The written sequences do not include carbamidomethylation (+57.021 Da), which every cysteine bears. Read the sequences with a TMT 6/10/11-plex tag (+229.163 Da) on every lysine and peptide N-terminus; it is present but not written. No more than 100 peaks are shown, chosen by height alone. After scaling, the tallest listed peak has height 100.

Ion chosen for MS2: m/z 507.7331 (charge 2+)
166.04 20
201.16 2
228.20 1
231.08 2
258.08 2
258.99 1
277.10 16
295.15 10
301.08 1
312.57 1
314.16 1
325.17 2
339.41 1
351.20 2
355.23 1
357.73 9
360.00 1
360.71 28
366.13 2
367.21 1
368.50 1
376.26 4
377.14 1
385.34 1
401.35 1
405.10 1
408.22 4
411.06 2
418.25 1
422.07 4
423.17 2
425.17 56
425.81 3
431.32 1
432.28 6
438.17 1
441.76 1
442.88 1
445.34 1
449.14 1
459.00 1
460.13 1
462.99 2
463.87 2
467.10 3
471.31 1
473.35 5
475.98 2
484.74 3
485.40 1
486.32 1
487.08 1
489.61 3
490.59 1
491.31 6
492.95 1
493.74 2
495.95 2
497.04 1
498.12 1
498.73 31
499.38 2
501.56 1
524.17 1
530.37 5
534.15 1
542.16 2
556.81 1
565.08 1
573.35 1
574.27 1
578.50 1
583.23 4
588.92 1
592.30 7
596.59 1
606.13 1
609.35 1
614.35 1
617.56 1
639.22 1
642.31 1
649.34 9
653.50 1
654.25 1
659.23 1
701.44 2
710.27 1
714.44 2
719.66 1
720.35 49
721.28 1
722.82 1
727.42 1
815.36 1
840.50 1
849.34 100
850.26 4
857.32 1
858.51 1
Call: MACGAEF
Match probability: 99%
Other candidates: n/a
PTMs: only the fixed ones
Share of listed intensity explained: 55%
Bonds covered: 5 of 6
Source protein: Protein RCC2 (RCC2, Q9P258)
Species: Homo sapiens
Precursor neutral mass: 1013.452 Da
Cleavage: one end was not made by the enzyme
Ions assigned: 166.04 y1+, 277.10 y2-H2O+, 295.15 y2+, 432.28 b2+, 498.73 parent-H2O++, 583.23 y5+, 592.30 b3+, 649.34 b4+, 720.35 b5+, 721.28 b5+ isotope, 849.34 b6+, 850.26 b6+ isotope

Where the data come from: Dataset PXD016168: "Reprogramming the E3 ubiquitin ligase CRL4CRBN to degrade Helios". The biological source of the sample is Homo sapiens. Recorded for this sample: run type: fraction series; strain: Jurkat; material: cells; health: T-cell acute lymphoblastic leukemia cell line; time: 4 hours; tmt channels: vehicle (DMSO) x3, ALV1 1 µM, ALV2 1 µM; fraction: 3. Digestion protease: trypsin. How were the spectra acquired? On Orbitrap Fusion Lumos, using CID. Low-resolution MS/MS; allow 0.5 m/z on fragment masses.